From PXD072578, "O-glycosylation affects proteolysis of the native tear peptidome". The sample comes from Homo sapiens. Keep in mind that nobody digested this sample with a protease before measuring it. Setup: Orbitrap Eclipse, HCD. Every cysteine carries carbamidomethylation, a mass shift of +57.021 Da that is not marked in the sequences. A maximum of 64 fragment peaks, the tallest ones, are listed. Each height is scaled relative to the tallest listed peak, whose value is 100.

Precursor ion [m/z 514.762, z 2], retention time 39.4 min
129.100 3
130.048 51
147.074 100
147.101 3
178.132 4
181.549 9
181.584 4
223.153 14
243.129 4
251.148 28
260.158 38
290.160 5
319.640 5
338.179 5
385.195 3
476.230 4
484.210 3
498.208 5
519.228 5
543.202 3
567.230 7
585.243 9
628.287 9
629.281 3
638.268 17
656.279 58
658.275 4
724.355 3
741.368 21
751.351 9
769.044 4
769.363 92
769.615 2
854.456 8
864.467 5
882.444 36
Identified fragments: 147.074 (y1) | 260.158 (y2) | 251.148 (b2) | 338.179 (b3) | 498.208 (b4) | 585.243 (b5) | 656.279 (b6) | 769.363 (b7) | 882.444 (b8) | 130.048 (y1-17) | 243.129 (y2-17) | 567.230 (b5-18) | 638.268 (b6-18) | 319.640 (b6-18^2) | 751.351 (b7-18) | 223.153 (a2) | 628.287 (a6) | 741.368 (a7)
Matches:
  HLSCSALLQ (prob. 0.99)
Elemental formula: C43H73N13O14S
Theoretical neutral mass: 1027.5121 Da